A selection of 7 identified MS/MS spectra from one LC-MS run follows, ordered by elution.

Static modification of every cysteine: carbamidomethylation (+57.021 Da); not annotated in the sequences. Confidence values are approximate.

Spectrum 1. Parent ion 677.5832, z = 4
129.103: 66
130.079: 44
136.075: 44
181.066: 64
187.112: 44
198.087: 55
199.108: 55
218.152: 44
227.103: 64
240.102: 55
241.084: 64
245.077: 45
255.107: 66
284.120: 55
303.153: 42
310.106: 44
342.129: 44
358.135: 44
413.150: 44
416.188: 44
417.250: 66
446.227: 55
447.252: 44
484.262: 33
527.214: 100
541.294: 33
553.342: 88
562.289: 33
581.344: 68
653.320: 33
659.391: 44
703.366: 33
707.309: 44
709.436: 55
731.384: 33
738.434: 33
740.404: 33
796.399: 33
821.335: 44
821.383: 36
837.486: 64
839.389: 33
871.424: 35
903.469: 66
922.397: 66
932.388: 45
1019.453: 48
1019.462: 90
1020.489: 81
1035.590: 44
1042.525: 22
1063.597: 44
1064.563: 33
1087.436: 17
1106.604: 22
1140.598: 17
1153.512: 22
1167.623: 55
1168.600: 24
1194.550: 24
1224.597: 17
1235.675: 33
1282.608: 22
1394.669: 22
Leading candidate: DRIPVKQPEPEDGQVPTNDQETSK, probability 0.90
Molecular formula: C113H183N33O44
Monoisotopic mass: 2706.3097 Da
Mass error: -2.2 ppm
Bonds covered: 8 of 23
Taxon: Oryctolagus cuniculus
Order taken from the database: D1-V5, P8-E9, P10-G13, Q14-V15, T17-N18, D19-K24
Assignments: 707.309: y6; 922.397: y8 +TN; 1019.462: y9 +P; 581.344: b5; 709.436: b6 +K; 837.486: b7 +Q; 1063.597: b9 +PE; 731.384: b13^2+; 129.103: y1-H2O; 446.227: y4-H2O; 255.107: b2-NH3; 553.342: a5; 1035.590: a9; 342.129: PED internal; 358.135: NDQ internal

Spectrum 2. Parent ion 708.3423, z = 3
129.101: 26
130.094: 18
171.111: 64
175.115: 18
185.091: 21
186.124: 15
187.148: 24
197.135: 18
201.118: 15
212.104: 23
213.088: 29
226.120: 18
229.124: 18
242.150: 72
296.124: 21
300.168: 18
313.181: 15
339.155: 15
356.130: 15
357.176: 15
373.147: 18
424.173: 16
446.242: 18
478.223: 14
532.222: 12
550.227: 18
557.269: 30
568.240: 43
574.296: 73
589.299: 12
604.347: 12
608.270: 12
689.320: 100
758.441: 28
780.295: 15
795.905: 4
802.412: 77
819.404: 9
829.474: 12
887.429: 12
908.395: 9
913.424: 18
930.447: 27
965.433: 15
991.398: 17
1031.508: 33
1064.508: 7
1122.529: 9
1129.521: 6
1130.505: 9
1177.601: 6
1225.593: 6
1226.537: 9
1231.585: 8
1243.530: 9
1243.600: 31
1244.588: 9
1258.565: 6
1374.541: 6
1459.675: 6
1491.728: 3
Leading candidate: AVAAPGGSGPDPDTQLDQEAAR, probability 0.90
Molecular formula: C87H139N27O35
Monoisotopic mass: 2121.9927 Da
Mass error: +5.8 ppm
Bonds covered: 10 of 21
Taxon: Oryctolagus cuniculus
Order taken from the database: A1-V2, P5-D11, P12-D13, E19-R22
Assignments: 446.242: y4; 574.296: y5 +Q; 689.320: y6 +D; 802.412: y7 +L; 930.447: y8 +Q; 1031.508: y9 +T; 1243.600: y11 +PD; 171.111: b2 +AV; 242.150: b3 +A; 313.181: b4 +A; 300.168: y3-NH3; 557.269: y5-NH3; 913.424: y8-NH3; 1129.521: y10-NH3; 1225.593: y11-H2O; 185.091: PD-CO internal; 212.104: PGG internal; 213.088: PD internal; 226.120: APG internal; 357.176: QLD internal

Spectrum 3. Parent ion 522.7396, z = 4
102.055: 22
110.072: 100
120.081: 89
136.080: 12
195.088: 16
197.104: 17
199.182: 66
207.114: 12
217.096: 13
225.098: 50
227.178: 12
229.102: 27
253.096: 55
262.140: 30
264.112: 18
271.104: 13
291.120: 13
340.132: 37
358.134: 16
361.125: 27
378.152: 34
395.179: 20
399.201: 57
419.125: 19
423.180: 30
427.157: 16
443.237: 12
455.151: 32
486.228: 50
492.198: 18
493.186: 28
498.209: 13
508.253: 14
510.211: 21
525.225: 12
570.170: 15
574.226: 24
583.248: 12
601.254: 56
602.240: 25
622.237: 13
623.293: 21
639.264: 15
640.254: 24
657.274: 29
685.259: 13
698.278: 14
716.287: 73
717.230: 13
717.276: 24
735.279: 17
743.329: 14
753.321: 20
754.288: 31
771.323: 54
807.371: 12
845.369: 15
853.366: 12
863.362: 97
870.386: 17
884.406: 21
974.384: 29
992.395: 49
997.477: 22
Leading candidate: IINNGHSFNVEFDDSHDK, probability 0.99
Molecular formula: C90H130N26O32
Monoisotopic mass: 2086.9344 Da
Mass error: -2.5 ppm
Bonds covered: 10 of 17
Taxon: Oryctolagus cuniculus
Order taken from the database: N4-N9, D17-K18
Assignments: 262.140: y2 +DK; 399.201: y3 +H; 486.228: y4 +S; 601.254: y5 +D; 716.287: y6 +D; 863.362: y7 +F; 992.395: y8 +E; 583.248: y15^3+; 227.178: b2 +II; 997.477: b9; 845.369: b15^2+; 698.278: y6-H2O; 423.180: y7-H2O^2+; 974.384: y8-H2O; 199.182: a2; 195.088: GH internal; 197.104: HS-CO internal; 225.098: HS internal; 455.151: DDSH internal; 102.055: E immonium; 110.072: H immonium; 120.081: F immonium

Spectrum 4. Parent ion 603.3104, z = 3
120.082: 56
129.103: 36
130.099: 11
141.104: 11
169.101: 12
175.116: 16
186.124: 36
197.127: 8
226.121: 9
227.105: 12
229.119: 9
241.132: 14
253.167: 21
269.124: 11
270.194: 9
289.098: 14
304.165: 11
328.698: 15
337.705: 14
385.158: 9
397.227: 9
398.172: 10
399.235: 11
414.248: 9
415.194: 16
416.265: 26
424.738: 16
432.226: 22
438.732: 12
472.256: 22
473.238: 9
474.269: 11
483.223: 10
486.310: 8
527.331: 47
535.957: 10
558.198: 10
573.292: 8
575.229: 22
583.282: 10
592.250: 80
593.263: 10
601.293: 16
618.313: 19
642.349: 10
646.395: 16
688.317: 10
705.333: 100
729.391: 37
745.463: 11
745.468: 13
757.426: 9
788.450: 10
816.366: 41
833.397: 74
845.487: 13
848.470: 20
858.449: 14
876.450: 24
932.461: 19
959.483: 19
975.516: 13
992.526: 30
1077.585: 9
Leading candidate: SDIREKFVQLCQER, probability 0.99
Molecular formula: C76H126N24O25S
Monoisotopic mass: 1806.9047 Da
Mass error: +2.6 ppm
Bonds covered: 11 of 13
Order taken from the database: S1-D2, I3-R4
Assignments: 175.116: y1 +R; 304.165: y2 +E; 432.226: y3 +Q; 592.250: y4 +C; 705.333: y5 +L; 833.397: y6 +Q; 932.461: y7 +V; 535.957: y12^3+; 472.256: b4; 601.293: b5 +E; 729.391: b6 +K; 876.450: b7 +F; 438.732: b7^2+; 975.516: b8 +V; 415.194: y3-NH3; 575.229: y4-NH3; 688.317: y5-NH3; 816.366: y6-NH3; 583.282: b5-H2O; 858.449: b7-H2O; 229.119: DI internal; 270.194: IR internal; 289.098: CQ internal; 399.235: IRE internal; 414.248: REK internal; 527.331: IREK internal; 120.082: F immonium

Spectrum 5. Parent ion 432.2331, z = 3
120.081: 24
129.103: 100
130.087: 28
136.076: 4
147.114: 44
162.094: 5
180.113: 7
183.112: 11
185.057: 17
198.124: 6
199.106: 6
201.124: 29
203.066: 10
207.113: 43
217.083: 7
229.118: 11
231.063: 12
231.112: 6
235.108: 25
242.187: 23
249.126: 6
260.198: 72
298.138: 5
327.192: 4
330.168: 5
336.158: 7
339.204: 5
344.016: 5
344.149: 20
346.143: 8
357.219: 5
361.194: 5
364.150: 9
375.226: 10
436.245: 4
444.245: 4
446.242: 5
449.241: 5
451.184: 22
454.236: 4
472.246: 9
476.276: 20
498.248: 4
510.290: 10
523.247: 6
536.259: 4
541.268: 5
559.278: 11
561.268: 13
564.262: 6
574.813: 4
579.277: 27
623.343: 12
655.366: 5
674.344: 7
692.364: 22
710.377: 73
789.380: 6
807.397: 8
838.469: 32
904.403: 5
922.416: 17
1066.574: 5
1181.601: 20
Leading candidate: LDDLKSFTDIK, probability 0.99
Molecular formula: C58H95N13O20
Monoisotopic mass: 1293.6816 Da
Mass error: -3.2 ppm
Bonds covered: 10 of 10
Taxon: Oryctolagus cuniculus
Order taken from the database: none
Assignments: 147.114: y1 +K; 260.198: y2 +I; 375.226: y3 +D; 476.276: y4 +T; 623.343: y5 +F; 710.377: y6 +S; 838.469: y7 +K; 1066.574: y9 +DL; 1181.601: y10 +D; 229.118: b2 +LD; 344.149: b3 +D; 129.103: y1-H2O; 130.087: y1-NH3; 242.187: y2-H2O; 357.219: y3-H2O; 692.364: y6-H2O; 201.124: a2; 203.066: DD-CO internal; 207.113: SF-CO internal; 217.083: TD internal; 231.063: DD internal; 231.112: FT-H2O internal; 235.108: SF internal; 249.126: FT internal; 330.168: TDI internal; 336.158: SFT internal; 346.143: FTD-H2O internal; 364.150: FTD internal; 444.245: DLKS internal; 451.184: SFTD internal; 472.246: DDLK internal; 120.081: F immonium

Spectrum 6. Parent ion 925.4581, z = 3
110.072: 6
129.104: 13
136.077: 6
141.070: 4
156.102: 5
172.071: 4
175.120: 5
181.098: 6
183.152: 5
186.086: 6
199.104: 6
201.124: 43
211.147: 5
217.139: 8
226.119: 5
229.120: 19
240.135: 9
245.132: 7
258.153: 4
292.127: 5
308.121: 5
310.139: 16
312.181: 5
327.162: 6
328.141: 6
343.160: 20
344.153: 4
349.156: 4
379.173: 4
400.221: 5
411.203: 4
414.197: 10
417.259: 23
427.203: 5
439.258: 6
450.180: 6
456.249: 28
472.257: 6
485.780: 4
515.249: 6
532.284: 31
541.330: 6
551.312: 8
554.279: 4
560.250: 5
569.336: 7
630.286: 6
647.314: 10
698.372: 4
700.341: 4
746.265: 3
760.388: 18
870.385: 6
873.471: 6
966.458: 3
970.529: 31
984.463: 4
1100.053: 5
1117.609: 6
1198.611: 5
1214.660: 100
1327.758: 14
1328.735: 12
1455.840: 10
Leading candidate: DINAYNGDEPTEKLPFPIIDDKNR, probability 0.99
Molecular formula: C122H188N32O42
Monoisotopic mass: 2773.3559 Da
Mass error: -1.2 ppm
Bonds covered: 14 of 23
Taxon: Oryctolagus cuniculus
Order taken from the database: D1-I2, Y5-E12, K22-N23
Assignments: 175.120: y1 +R; 417.259: y3 +KN; 532.284: y4 +D; 647.314: y5 +D; 760.388: y6 +I; 873.471: y7 +I; 970.529: y8 +P; 1117.609: y9 +F; 1214.660: y10 +P; 1327.758: y11 +L; 1455.840: y12 +K; 229.120: b2 +DI; 343.160: b3 +N; 414.197: b4 +A; 515.249: y4-NH3; 630.286: y5-NH3; 201.124: a2; 172.071: NG internal; 211.147: LP internal; 245.132: PF internal; 439.258: PIID internal; 456.249: PTEK internal; 136.077: Y immonium

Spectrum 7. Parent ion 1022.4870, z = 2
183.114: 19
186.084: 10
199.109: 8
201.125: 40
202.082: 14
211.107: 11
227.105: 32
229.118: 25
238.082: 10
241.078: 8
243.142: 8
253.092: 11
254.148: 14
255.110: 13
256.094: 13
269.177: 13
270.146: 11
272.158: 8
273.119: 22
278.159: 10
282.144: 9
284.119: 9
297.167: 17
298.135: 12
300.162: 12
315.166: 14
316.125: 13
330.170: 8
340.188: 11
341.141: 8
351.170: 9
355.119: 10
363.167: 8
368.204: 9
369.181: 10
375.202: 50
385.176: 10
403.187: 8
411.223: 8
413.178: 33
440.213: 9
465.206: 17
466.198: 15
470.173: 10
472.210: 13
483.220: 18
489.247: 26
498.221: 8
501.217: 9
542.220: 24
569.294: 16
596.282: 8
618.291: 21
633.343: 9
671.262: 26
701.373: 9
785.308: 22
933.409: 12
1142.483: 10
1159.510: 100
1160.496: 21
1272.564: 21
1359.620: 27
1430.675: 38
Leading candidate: EVANSLASLPEWEENPMK, probability 0.90
Molecular formula: C89H138N22O31S
Monoisotopic mass: 2042.9619 Da
Mass error: -1.2 ppm
Bonds covered: 8 of 17
Taxon: Oryctolagus cuniculus
Order taken from the database: E1-V2, A3-L6, S8-L9, P10-E11, W12-E13, P16-K18
Assignments: 375.202: y3 +PMK; 489.247: y4 +N; 618.291: y5 +E; 933.409: y7 +WE; 1159.510: y9 +PE; 1359.620: y11 +SL; 1430.675: y12 +A; 229.118: b2 +EV; 1142.483: y9-NH3; 211.107: b2-H2O; 282.144: b3-H2O; 483.220: b5-H2O; 201.125: a2; 272.158: a3; 255.110: ANS-H2O internal; 273.119: ANS internal; 315.166: NSL internal; 340.188: LPE internal; 413.178: PEW internal; 542.220: PEWE internal; 671.262: PEWEE internal; 785.308: PEWEEN internal

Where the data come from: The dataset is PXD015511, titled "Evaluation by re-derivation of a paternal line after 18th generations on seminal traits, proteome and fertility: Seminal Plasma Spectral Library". Organism of origin: Oryctolagus cuniculus. The study asks whether 18 generations of selection for daily weight gain in a paternal rabbit line changed semen traits, the seminal plasma and sperm proteome, and fertility, by comparing two groups re-derived from vitrified embryos. These runs form a spectral library: a pool of seminal plasma from both groups, split into gel slices and run in data-dependent mode to support later SWATH quantification. The sample: strain: paternal line R; material: seminal plasma; extract: 1D SDS-PAGE gel slices, in-gel trypsin digest. Protease for the digest: trypsin. Mass spectrometer: TripleTOF 5600.